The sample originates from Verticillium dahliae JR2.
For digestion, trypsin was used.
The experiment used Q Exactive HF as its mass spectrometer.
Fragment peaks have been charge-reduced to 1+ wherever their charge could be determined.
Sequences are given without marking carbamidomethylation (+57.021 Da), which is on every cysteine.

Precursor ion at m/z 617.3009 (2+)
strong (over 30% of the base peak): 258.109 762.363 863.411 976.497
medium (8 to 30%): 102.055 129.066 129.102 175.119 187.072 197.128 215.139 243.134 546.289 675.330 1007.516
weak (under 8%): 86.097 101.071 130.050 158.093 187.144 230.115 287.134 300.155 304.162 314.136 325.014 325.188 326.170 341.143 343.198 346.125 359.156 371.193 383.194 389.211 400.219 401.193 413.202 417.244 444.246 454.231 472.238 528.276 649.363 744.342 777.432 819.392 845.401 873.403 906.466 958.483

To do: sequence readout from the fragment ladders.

Precursor (2+) at m/z 617.3009: neutral mass 1232.587 Da.

y series, C-terminal end first, starting from the mass of water plus a proton (19.018):
y1 175.119: +156.101 = R
y2 304.162: +129.043 = E
y3 417.244: +113.082 = L/I
y4 546.289: +129.045 = E
y5 675.330: +129.041 = E
y6 762.363: +87.033 = S
y7 863.411: +101.048 = T
y8 976.497: +113.086 = L/I
Between the last y ion and the whole peptide (MH+): 257.10 = tentatively A + W, or C(+57.02) + P, or E + Q, order unknown

b ladder (N-terminus first), start = proton (1.007):
b ion 129.066: +128.059 = tentatively Q, or A + G, order unknown
b ion 258.109: +129.043 = E
b ion 371.193: +113.084 = L/I
b ion 472.238: +101.045 = T

Reading, N- to C-terminus: [gap 128.059]ELTSEELER (unresolved stretches are given as masses). I and L are not distinguished.

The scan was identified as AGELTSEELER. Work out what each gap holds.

128.059 = AG (calculated 128.059)
Total: 1232.588 Da calculated, 1232.587 Da from the precursor.

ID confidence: 0.99
Assigned peaks: y1 at 175.119, y2 at 304.162, y3 at 417.244, y4 at 546.289, y5 at 675.330, y6 at 762.363, y7 at 863.411, y8 at 976.497, b2 at 129.066, b3 at 258.109, b4 at 371.193, b5 at 472.238, y1-NH3 at 158.093, y2-NH3 at 287.134, y3-NH3 at 400.219, y4-H2O at 528.276, y7-H2O at 845.401, y8-H2O at 958.483, b5-H2O at 454.231, a2 at 101.071, a3 at 230.115, a4 at 343.198, a5 at 444.246, internal-GE at 187.072, internal-LT-CO at 187.144, internal-LT-H2O at 197.128, internal-LT at 215.139, internal-EL at 243.134, internal-GEL at 300.155, internal-SEE at 346.125, imm. L/I at 86.097, imm. E at 102.055